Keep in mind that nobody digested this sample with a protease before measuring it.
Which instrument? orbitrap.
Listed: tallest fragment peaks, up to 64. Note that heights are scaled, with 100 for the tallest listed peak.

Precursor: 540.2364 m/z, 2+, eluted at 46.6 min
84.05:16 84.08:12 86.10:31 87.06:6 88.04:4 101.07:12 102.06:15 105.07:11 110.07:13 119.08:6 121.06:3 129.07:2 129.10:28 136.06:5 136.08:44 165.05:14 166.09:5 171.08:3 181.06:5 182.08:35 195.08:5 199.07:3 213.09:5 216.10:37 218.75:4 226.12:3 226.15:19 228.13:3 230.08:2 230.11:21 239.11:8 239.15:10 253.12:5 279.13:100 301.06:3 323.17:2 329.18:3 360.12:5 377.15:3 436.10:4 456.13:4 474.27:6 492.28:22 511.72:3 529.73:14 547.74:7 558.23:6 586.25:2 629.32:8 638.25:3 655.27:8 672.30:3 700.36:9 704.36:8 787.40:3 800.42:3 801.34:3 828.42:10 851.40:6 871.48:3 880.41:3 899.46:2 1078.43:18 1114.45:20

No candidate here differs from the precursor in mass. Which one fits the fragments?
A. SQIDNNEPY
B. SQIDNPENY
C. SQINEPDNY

Chosen: A (SQIDNNEPY). Matched b and y ions stand at 6 for A, 3 for B and 3 for C.

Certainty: 99%
Peak annotations: 84.05 = E-18 immonium, 86.10 = L/I immonium, 87.06 = N immonium, 88.04 = D immonium, 101.07 = Q immonium, 102.06 = E immonium, 136.08 = Y immonium, 182.08 = y1, 199.07 = b2-17, 216.10 = b2, 279.13 = y2, 329.18 = b3, 672.30 = b6, 801.34 = b7